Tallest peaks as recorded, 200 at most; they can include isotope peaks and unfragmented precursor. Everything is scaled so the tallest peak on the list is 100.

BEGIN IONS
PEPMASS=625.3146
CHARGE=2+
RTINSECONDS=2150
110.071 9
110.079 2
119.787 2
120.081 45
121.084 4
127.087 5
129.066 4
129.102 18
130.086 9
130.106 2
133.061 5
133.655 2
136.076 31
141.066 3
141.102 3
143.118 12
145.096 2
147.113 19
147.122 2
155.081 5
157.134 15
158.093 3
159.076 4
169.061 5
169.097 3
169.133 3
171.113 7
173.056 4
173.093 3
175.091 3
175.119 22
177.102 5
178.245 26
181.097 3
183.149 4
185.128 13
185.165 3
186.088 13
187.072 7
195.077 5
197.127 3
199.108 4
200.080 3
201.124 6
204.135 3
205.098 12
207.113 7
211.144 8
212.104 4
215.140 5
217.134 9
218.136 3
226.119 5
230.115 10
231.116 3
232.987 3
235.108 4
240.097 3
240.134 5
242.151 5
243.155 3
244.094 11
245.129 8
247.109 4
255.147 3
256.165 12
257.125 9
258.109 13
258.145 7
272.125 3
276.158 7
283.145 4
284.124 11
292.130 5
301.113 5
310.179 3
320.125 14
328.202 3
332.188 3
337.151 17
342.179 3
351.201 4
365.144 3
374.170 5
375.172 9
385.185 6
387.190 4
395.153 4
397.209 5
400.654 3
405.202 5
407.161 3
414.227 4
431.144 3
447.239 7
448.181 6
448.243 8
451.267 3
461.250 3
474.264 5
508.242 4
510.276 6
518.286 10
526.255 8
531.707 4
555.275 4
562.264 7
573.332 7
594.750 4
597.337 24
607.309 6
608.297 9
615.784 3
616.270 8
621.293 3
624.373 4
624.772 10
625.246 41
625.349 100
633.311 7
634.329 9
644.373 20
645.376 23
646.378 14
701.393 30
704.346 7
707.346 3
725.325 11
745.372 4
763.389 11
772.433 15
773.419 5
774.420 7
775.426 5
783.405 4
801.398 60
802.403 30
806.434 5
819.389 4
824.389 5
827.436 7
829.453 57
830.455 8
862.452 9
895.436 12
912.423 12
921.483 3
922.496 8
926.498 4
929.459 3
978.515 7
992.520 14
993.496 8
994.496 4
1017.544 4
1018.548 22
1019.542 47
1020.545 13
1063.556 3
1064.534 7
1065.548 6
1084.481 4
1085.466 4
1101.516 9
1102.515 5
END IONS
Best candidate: ADAYGAGAVEVAR
Estimated confidence: 0.99
Modifications: none; Theoretical neutral mass: 1248.6099 Da; Bond coverage: 9 of 12; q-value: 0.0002; Residues the ladder does not order: A1-D2, E10-A12
Explained peaks: 175.119 -> y1 | 474.264 -> y4 | 573.332 -> y5 | 644.373 -> y6 | 701.393 -> y7 | 351.201 -> y7²⁺ | 772.433 -> y8 | 829.453 -> y9 | 992.520 -> y10 | 1063.556 -> y11 | 187.072 -> b2 | 258.109 -> b3 | 158.093 -> y1-NH3 | 328.202 -> y3-NH3 | 169.061 -> b2-H2O | 240.097 -> b3-H2O | 159.076 -> a2 | 230.115 -> a3 | 186.088 -> internal GAG | 257.125 -> internal GAGA | 292.130 -> internal AYG | 136.076 -> imm. Y | 231.116 -> a3+i | 830.455 -> y9+i
Probable co-eluting peptide: FGDQPADLEEK (2+), giving 147.113 -> y1 | 205.098 -> b2 | 276.158 -> y2 | 320.125 -> b3 | 448.181 -> b4 | 518.286 -> y4 | 616.270 -> b6 | 633.311 -> y5 | 704.346 -> y6 | 801.398 -> y7 | 929.459 -> y8

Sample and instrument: organism=Moorella thermoacetica ATCC 39073. The sample: strain: ATCC 39073. Peptides were produced with trypsin as the protease. The fragmentation method was HCD, and the measurements were made on Orbitrap Fusion Lumos.